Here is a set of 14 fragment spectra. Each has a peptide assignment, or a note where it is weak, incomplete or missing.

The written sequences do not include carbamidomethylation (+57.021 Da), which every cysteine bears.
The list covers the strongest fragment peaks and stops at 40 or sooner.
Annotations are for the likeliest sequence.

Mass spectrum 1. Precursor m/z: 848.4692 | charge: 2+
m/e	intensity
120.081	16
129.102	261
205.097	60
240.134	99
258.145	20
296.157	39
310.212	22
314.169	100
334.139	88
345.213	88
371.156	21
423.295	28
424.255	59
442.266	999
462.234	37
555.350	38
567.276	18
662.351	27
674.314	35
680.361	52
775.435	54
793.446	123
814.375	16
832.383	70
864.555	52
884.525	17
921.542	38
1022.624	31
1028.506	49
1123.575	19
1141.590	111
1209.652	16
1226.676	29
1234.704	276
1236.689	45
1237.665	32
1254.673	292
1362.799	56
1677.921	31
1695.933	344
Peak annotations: {"345.213": "y3 +PTK", "442.266": "y4 +P", "555.350": "y5 +I", "864.555": "y8 +PVL", "1022.624": "y10 +GT", "1234.704": "y12 +PD", "1362.799": "y13 +K", "205.097": "b2 +FG", "334.139": "b3 +E", "462.234": "b4 +K", "674.314": "b6 +PD", "832.383": "b8 +GT", "1028.506": "b10 +PV", "1141.590": "b11 +L", "1254.673": "b12 +I", "129.102": "y1-H2O", "424.255": "y4-H2O", "814.375": "b8-H2O", "1123.575": "b11-H2O", "1226.676": "a12", "1695.933": "parent", "240.134": "internal EK-H2O", "258.145": "internal EK", "310.212": "internal PVL", "371.156": "internal PDGT", "423.295": "internal PVLI", "567.276": "internal PDGTPV", "120.081": "immonium F"}
Plausible peptides:
1. FGEKPDGTPVLIPPTK	high, 99%
Modified residues: none
Explained intensity: 85%
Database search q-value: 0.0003

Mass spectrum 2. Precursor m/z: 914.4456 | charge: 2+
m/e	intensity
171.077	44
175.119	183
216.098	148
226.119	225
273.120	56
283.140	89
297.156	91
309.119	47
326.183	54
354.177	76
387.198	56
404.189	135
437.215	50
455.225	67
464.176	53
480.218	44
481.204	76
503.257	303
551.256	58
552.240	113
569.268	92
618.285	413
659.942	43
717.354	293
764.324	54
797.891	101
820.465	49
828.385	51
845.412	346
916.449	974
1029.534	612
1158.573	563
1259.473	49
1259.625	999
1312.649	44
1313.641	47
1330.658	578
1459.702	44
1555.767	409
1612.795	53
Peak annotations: {"175.119": "y1 +R", "404.189": "y3 +ND", "503.257": "y4 +V", "618.285": "y5 +D", "717.354": "y6 +V", "845.412": "y7 +Q", "916.449": "y8 +A", "1029.534": "y9 +I", "1158.573": "y10 +E", "1259.625": "y11 +T", "1330.658": "y12 +A", "1555.767": "y14 +PQ", "1612.795": "y15 +G", "216.098": "b2 +NT", "273.120": "b3 +G", "569.268": "b6 +PQA", "828.385": "y7-NH3", "1312.649": "y12-H2O", "1313.641": "y12-NH3", "797.891": "y15-H2O^2+", "480.218": "b5-H2O", "481.204": "b5-NH3", "551.256": "b6-H2O", "552.240": "b6-NH3", "226.119": "internal PQ", "283.140": "internal GPQ", "297.156": "internal PQA", "354.177": "internal GPQA"}
Plausible peptides:
1. NTGPQATEIAQVDVNDR	high, 99%
Modified residues: none
Explained intensity: 92%
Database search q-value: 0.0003

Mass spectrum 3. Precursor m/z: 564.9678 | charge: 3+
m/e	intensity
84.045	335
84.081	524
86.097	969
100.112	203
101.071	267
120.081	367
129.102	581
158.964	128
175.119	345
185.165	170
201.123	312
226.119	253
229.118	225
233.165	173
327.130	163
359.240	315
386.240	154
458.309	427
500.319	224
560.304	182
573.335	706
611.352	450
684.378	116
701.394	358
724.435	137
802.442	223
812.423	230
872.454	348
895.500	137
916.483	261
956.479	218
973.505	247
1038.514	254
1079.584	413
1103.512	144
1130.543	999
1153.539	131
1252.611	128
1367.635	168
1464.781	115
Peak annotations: {"175.119": "y1 +R", "1079.584": "y9", "1464.781": "y13", "229.118": "b2 +VE", "201.123": "a2", "84.045": "immonium E-H2O", "86.097": "immonium L/I", "101.071": "immonium Q"}
Plausible peptides:
1. VEVGQTPHEVLVETR	low, 60%
2. anything else	low, 40%

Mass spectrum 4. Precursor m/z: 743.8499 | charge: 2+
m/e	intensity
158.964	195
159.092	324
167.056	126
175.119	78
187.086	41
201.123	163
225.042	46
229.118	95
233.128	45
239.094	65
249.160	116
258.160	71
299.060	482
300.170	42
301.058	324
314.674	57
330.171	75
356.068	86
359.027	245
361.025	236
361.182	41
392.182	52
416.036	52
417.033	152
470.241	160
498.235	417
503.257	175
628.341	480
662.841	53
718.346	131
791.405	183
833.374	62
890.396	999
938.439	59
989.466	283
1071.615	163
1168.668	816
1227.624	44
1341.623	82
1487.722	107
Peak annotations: {"175.119": "y1 +R", "503.257": "y5", "718.346": "y7 +TN", "833.374": "y8 +D", "890.396": "y9 +G", "989.466": "y10 +V", "498.235": "b4", "470.241": "a4", "159.092": "immonium W"}
Plausible peptides:
1. [Gln->pyro-Glu]-QSIWVGDTNPGSSR	fairly high, 90%
Modified residues: cyclisation to pyroglutamate on the N-terminus
Explained intensity: 35%
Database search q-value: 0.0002

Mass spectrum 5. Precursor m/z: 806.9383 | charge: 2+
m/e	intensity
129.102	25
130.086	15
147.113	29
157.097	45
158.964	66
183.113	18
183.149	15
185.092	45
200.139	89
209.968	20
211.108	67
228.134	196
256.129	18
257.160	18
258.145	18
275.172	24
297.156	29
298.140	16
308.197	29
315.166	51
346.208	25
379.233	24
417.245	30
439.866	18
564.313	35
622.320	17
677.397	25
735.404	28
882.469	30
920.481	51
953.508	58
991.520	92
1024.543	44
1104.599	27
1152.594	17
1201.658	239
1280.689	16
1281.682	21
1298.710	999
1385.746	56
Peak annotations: {"147.113": "y1 +K", "275.172": "y2 +Q", "346.208": "y3 +A", "417.245": "y4 +A", "564.313": "y5 +F", "677.397": "y6 +L", "920.481": "y8 +NE", "991.520": "y9 +A", "1104.599": "y10 +I", "1201.658": "y11 +P", "1298.710": "y12 +P", "1385.746": "y13 +S", "228.134": "b2 +NL", "315.166": "b3 +S", "129.102": "y1-H2O", "130.086": "y1-NH3", "257.160": "y2-H2O", "258.145": "y2-NH3", "1280.689": "y12-H2O", "1281.682": "y12-NH3", "211.108": "b2-NH3", "297.156": "b3-H2O", "298.140": "b3-NH3", "200.139": "a2", "157.097": "internal SP-CO", "185.092": "internal SP", "308.197": "internal PPI", "379.233": "internal PPIA", "622.320": "internal PPIANE"}
Plausible peptides:
1. NLSPPIANELFAAQK	high, 99%
Modified residues: none
Explained intensity: 88%
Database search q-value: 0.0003

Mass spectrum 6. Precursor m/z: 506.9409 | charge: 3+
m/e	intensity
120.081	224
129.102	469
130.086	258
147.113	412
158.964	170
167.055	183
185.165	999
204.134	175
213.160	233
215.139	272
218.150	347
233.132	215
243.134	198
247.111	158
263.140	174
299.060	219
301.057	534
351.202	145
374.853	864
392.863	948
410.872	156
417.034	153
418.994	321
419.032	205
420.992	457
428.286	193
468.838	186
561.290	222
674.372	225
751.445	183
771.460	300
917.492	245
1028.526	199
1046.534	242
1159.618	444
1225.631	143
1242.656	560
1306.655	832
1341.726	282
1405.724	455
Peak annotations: {"147.113": "y1 +K", "218.150": "y2 +A", "561.290": "y5 +DEV", "674.372": "y6 +I", "917.492": "y8 +DK", "1046.534": "y9 +E", "1159.618": "y10 +L", "1306.655": "y11 +M[Oxidation]", "1405.724": "y12 +V", "213.160": "b2 +LV", "129.102": "y1-H2O", "130.086": "y1-NH3", "1028.526": "y9-H2O", "1242.656": "y11-CH4SO", "1341.726": "y12-CH4SO", "185.165": "a2"}
Plausible peptides:
1. LVM[Oxidation]LEDKIDEVAK	high, 99%
Modified residues: oxidation on M3
Explained intensity: 49%
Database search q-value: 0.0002

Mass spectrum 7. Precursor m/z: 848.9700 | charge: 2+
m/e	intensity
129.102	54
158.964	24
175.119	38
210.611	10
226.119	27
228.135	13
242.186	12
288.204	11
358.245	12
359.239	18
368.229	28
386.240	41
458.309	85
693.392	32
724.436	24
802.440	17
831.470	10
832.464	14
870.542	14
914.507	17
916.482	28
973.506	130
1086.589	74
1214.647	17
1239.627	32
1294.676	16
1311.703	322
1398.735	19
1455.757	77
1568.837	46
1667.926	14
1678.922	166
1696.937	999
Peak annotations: {"175.119": "y1 +R", "288.204": "y2 +L", "359.239": "y3 +A", "458.309": "y4 +V", "802.440": "y7 +TQD", "916.482": "y8 +N", "973.506": "y9 +G", "1086.589": "y10 +L", "1214.647": "y11 +Q", "1311.703": "y12 +P", "1398.735": "y13 +S", "1455.757": "y14 +G", "1568.837": "y15 +L", "242.186": "b2 +KL", "386.240": "b4 +GS", "724.436": "b7 +PQL", "1239.627": "b12", "1294.676": "y12-NH3", "368.229": "b4-H2O", "358.245": "a4", "1696.937": "parent", "226.119": "internal PQ"}
Plausible peptides:
1. KLGSPQLGNTQDVALR	high, 99%
Modified residues: none
Explained intensity: 85%
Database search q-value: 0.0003

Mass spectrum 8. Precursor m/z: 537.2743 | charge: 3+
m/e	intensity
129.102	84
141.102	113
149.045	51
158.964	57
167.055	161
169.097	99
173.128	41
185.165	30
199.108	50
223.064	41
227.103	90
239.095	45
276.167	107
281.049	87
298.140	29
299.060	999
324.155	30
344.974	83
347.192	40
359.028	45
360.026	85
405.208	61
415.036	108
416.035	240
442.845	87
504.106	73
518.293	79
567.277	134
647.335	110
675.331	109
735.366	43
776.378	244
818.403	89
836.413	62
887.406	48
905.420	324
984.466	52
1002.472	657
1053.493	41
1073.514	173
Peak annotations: {"347.192": "y3 +KAE", "675.331": "y6 +AEQ", "567.277": "b5", "735.366": "b7 +PA", "836.413": "b8 +T", "227.103": "b2-NH3", "324.155": "b3-NH3", "818.403": "b8-H2O"}
Plausible peptides:
1. KDPPEPATVAEQKAE	fairly high, 90%
Modified residues: none
Explained intensity: 12%
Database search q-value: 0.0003

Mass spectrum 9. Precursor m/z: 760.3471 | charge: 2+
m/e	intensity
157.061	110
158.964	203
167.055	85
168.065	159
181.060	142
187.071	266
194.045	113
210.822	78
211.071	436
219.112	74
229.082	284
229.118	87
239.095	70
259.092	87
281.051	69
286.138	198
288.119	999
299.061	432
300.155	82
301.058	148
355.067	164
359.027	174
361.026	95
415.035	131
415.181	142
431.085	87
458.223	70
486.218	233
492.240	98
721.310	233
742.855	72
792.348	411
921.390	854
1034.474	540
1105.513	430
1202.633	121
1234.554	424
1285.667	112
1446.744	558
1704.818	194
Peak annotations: {"492.240": "y4", "721.310": "y6 +ND", "792.348": "y7 +A", "921.390": "y8 +E", "1034.474": "y9 +I", "1105.513": "y10 +A", "1234.554": "y11 +E", "187.071": "b2 +DA", "286.138": "b3 +V", "415.181": "b4 +E", "486.218": "b5 +A", "458.223": "a5", "229.118": "internal VE", "300.155": "internal AVE"}
Plausible peptides:
1. DAVEAIEANDTSER	high, 99%
Modified residues: none
Explained intensity: 44%
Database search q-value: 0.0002

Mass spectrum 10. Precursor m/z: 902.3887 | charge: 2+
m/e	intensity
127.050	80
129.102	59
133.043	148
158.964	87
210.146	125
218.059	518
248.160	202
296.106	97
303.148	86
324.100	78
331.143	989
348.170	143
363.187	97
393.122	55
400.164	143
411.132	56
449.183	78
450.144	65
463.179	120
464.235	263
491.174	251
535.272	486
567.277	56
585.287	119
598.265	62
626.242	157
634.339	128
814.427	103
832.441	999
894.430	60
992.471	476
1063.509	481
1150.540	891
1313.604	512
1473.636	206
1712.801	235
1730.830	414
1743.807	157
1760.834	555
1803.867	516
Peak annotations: {"248.160": "y2 +TK", "363.187": "y3 +D", "464.235": "y4 +T", "535.272": "y5 +A", "634.339": "y6 +V", "832.441": "y8 +PT", "992.471": "y9 +C", "1063.509": "y10 +A", "1150.540": "y11 +S", "1313.604": "y12 +Y", "1473.636": "y13 +C", "218.059": "b2 +CG", "331.143": "b3 +L", "491.174": "b4 +C", "129.102": "y1-H2O", "814.427": "y8-H2O", "133.043": "a1", "303.148": "a3", "463.179": "a4", "296.106": "internal CY-CO", "324.100": "internal CY", "393.122": "internal CYS-H2O", "411.132": "internal CYS", "585.287": "internal PTVATD"}
Plausible peptides:
1. CGLCYSACPTVATDTK	high, 99%
Modified residues: only the fixed ones
Explained intensity: 72%
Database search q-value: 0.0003

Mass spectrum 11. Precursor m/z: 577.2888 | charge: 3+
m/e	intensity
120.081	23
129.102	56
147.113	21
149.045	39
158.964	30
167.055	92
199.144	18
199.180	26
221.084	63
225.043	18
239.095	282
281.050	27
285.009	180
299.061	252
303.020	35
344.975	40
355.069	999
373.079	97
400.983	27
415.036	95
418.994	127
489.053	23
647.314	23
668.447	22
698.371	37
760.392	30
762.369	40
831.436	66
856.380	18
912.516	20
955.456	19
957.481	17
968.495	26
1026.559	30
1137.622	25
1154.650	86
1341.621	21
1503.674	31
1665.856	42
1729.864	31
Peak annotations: {"147.113": "y1 +K", "762.369": "y6", "647.314": "b5", "760.392": "b6 +L", "831.436": "b7 +A", "968.495": "b8 +H", "1341.621": "b11 +PEM[Oxidation]", "129.102": "y1-H2O", "698.371": "y6-CH4SO", "1729.864": "parent", "120.081": "immonium F"}
Plausible peptides:
1. RDDIFLAHPEM[Oxidation]LEK	fairly high, 90%
Modified residues: oxidation on M11
Explained intensity: 12%
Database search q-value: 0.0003

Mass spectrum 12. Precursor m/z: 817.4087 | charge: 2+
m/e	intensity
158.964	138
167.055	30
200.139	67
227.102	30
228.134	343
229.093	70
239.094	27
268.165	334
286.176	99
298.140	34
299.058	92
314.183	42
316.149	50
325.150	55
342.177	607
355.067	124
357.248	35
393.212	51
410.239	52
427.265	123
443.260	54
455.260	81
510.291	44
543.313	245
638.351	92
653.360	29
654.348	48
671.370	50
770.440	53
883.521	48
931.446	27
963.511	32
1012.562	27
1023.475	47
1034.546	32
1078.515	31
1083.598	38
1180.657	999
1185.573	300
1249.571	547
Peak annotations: {"1023.475": "y9", "1249.571": "y11 +PE", "286.176": "b3 +ATL", "1185.573": "y11-CH4SO", "268.165": "b3-H2O"}
Plausible peptides:
1. ATLVPESDESLGM[Oxidation]LR	low, 60%
2. anything else	low, 40%

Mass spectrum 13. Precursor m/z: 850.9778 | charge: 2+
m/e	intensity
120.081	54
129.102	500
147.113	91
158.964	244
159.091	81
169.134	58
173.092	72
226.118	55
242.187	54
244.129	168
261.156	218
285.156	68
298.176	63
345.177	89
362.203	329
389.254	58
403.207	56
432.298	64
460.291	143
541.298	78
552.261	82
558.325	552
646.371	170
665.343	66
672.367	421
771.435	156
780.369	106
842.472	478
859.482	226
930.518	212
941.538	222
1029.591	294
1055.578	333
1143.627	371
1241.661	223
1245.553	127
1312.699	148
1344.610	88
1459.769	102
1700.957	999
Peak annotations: {"147.113": "y1 +K", "261.156": "y2 +N", "362.203": "y3 +T", "558.325": "y5 +PV", "672.367": "y6 +N", "771.435": "y7 +V", "842.472": "y8 +A", "941.538": "y9 +V", "1055.578": "y10 +N", "1241.661": "y11 +W", "1312.699": "y12 +A", "1459.769": "y13 +F", "242.187": "b2 +KL", "389.254": "b3 +F", "460.291": "b4 +A", "646.371": "b5 +W", "859.482": "b7 +NV", "930.518": "b8 +A", "1029.591": "b9 +V", "1143.627": "b10 +N", "129.102": "y1-H2O", "244.129": "y2-NH3", "345.177": "y3-NH3", "541.298": "y5-NH3", "432.298": "a4", "1700.957": "parent", "285.156": "internal NVA", "298.176": "internal PVT", "120.081": "immonium F", "159.091": "immonium W"}
Plausible peptides:
1. KLFAWNVAVNPVTNK	high, 99%
Modified residues: none
Explained intensity: 88%
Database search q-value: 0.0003

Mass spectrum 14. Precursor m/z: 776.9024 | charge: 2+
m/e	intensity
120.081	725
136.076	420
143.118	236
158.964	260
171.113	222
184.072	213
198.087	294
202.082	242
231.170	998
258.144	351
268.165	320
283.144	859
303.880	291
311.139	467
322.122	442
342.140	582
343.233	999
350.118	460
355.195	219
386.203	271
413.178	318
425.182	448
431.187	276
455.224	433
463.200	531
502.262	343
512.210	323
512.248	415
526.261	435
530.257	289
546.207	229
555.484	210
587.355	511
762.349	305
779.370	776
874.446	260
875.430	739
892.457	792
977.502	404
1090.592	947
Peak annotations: {"1090.592": "y9", "350.118": "b3 +MMS", "463.200": "b4 +I", "322.122": "a3"}
Plausible peptides:
1. MMSIVCSTINRLK	low, 60%
2. anything else	low, 40%

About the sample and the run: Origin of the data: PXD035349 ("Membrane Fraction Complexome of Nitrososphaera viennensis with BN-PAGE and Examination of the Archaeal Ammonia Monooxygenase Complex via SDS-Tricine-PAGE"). The sample originates from Nitrososphaera viennensis EN76. The study characterises the membrane protein complexes of the ammonia-oxidizing archaeon Nitrososphaera viennensis to determine the subunit composition of the ammonia monooxygenase (AMO) complex. Membrane proteins from bioreactor-grown cells were separated by blue native PAGE, and gel bands were analysed by proteomics. The main AMO band was further resolved by SDS-Tricine-PAGE, and an AmoC band was digested with trypsin, chymotrypsin or GluC to distinguish AmoC homologs. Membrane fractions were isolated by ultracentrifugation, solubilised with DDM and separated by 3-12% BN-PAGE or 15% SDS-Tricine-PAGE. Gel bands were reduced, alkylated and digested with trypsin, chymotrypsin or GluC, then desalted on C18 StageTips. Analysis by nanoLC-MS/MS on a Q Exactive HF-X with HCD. Protein digestion was performed with trypsin. Fragment peaks have been charge-reduced to 1+ wherever their charge could be determined.